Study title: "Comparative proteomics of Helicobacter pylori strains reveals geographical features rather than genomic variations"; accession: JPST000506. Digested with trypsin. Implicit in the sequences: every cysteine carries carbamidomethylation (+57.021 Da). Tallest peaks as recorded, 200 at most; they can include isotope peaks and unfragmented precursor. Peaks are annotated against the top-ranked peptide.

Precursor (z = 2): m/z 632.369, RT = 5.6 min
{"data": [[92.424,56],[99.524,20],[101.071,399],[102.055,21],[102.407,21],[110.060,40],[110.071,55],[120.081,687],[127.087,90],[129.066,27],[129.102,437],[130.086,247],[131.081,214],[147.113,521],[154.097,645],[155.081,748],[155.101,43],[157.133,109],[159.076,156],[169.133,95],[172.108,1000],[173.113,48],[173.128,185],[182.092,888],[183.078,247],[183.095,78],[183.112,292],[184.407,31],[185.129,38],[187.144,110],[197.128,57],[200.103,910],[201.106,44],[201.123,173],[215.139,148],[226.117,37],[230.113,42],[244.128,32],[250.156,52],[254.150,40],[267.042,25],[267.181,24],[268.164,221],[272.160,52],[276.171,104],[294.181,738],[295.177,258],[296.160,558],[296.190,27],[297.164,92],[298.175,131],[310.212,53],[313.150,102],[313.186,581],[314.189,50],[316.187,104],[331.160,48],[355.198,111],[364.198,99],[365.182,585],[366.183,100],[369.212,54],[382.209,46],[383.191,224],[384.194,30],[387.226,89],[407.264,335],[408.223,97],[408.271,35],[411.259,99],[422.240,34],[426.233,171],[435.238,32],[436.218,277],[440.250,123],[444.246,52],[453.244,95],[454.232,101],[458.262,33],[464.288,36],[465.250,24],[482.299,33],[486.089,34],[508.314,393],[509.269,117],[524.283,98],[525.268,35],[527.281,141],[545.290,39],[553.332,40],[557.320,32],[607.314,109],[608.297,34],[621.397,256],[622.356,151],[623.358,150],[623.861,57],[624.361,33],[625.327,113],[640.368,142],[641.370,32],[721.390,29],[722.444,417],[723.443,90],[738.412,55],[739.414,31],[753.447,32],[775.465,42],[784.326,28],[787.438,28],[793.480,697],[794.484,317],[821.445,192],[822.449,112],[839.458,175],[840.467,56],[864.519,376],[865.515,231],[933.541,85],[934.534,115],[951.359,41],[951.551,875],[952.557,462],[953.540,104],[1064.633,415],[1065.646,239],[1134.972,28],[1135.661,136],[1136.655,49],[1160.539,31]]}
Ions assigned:
147.11	y(1) +K
294.18	y(2) +F
407.26	y(3) +L
508.31	y(4) +T
621.40	y(5) +L
722.44	y(6) +T
793.48	y(7) +A
864.52	y(8) +A
951.55	y(9) +S
1064.63	y(10) +L
1135.66	y(11) +A
200.10	b(2) +QA
313.19	b(3) +L
129.10	y(1)-H2O
130.09	y(1)-NH3
276.17	y(2)-H2O
775.47	y(7)-H2O
933.54	y(9)-H2O
182.09	b(2)-H2O
183.08	b(2)-NH3
295.18	b(3)-H2O
296.16	b(3)-NH3
382.21	b(4)-H2O
383.19	b(4)-NH3
453.24	b(5)-H2O
454.23	b(5)-NH3
524.28	b(6)-H2O
525.27	b(6)-NH3
625.33	b(7)-H2O
738.41	b(8)-H2O
839.46	b(9)-H2O
101.07	a(1)
172.11	a(2)
131.08	internal-SA-CO
157.13	internal-AL-CO
159.08	internal-SA
173.13	internal-LS-CO
183.11	internal-LS-H2O
185.13	internal-AL
187.14	internal-TL-CO
197.13	internal-TL-H2O
201.12	internal-LS
215.14	internal-TL
226.12	internal-AAT-H2O
230.11	internal-SAA
244.13	internal-AAT
254.15	internal-ALS-H2O
272.16	internal-ALS
298.18	internal-TLT-H2O
316.19	internal-TLT
331.16	internal-SAAT
387.23	internal-ATLT
120.08	immonium F
173.11	a(2) M+1
183.10	b(2)-H2O M+1
201.11	b(2) M+1
297.16	b(3)-NH3 M+1
314.19	b(3) M+1
384.19	b(4)-NH3 M+1
408.27	y(3) M+1
723.44	y(6) M+1
739.41	b(8)-H2O M+1
794.48	y(7) M+1
840.47	b(9)-H2O M+1
865.52	y(8) M+1
952.56	y(9) M+1
1065.65	y(10) M+1
1136.66	y(11) M+1
Rank 1: QALSAATLTLFK - 99%
Modifications: none
Calculated monoisotopic mass: 1262.7234 Da
Bonds covered: 11 of 11
Precursor neutral mass: 1262.723 Da
Order taken from the database: none